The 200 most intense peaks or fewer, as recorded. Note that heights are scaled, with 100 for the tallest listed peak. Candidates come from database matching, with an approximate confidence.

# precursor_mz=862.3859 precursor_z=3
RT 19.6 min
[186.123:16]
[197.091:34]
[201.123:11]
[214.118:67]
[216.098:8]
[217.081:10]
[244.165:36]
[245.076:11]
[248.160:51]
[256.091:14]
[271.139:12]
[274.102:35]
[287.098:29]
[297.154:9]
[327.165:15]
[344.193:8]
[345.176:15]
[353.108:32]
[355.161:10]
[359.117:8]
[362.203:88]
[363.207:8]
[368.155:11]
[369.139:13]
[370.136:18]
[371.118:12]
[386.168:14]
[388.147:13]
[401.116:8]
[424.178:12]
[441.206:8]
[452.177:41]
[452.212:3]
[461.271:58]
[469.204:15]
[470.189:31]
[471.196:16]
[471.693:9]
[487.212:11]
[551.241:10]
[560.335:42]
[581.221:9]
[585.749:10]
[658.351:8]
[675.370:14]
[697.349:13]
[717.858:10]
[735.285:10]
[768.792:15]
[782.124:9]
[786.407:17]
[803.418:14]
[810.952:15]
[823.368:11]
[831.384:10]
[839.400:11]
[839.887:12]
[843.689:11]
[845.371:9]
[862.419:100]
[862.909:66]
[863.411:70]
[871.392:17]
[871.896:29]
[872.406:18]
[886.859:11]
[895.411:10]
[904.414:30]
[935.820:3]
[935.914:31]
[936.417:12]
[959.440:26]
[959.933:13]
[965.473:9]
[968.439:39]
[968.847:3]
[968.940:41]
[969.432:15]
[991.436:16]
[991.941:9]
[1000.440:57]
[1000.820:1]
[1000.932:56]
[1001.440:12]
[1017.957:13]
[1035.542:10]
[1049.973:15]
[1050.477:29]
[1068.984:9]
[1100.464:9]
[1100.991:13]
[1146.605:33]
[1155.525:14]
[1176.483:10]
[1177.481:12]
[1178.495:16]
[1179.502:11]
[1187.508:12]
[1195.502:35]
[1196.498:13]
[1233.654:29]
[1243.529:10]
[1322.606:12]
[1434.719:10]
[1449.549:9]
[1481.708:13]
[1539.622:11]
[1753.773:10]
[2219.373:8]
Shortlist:
1) VNGDTVEEC(cam)M(ox)SNSGGTKQDVVNTK, probability 99%
Explained intensity: 50%
Bond coverage: 17 of 23
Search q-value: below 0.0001
From protein: PA domain-containing protein (PHATRDRAFT_48084, B7G5X7)
Protein positions: 350-373
Measured neutral mass: 2584.136 Da
Fragment matches: 362.20 (y3+) | 214.12 (b2+) | 461.27 (y4+) | 1000.44 (y18++) | 248.16 (y2+) | 560.34 (y5+) | 968.94 (y18-CH4SO++ isotope) | 968.44 (y18-CH4SO++) | 274.10 (int(GDT)) | 197.09 (b2-NH3+) | 1146.61 (y11+) | 935.91 (y17++) | 470.19 (b5-NH3+) | 1233.65 (y12+) | 1050.48 (y19++ isotope) | 287.10 (int(NGD)) | 871.90 (y16++ isotope) | 786.41 (y7-NH3+) | 871.39 (y16++) | 991.44 (y18-H2O++) | 186.12 (a2+) | 471.20 (b5-NH3+ isotope) | 345.18 (y3-NH3+) | 1049.97 (y19++) | 469.20 (b5-H2O+) | 256.09 (int(GDT-H2O)) | 675.37 (y6+) | 803.42 (y7+) | 386.17 (b4+) | 388.15 (int(NGDT)) | 369.14 (b4-NH3+) | 936.42 (y17++ isotope) | 271.14 (b3+) | 201.12 (int(TV)) | 368.16 (b4-H2O+) | 487.21 (b5+) | 717.86 (y14++) | 1434.72 (y14+) | 1243.53 (y23++) | 217.08 (int(DT)) | 991.94 (y18-H2O++ isotope) | 658.35 (y6-NH3+) | 363.21 (y3+ isotope) | 344.19 (y3-H2O+) | 216.10 (int(NT))

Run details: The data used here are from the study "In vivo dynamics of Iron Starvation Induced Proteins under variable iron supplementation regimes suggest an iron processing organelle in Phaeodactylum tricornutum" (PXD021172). The sample material stems from Phaeodactylum tricornutum. Recorded for this sample: material: cells. The proteins had been digested by trypsin. What were the spectra measured on? Q Exactive Plus.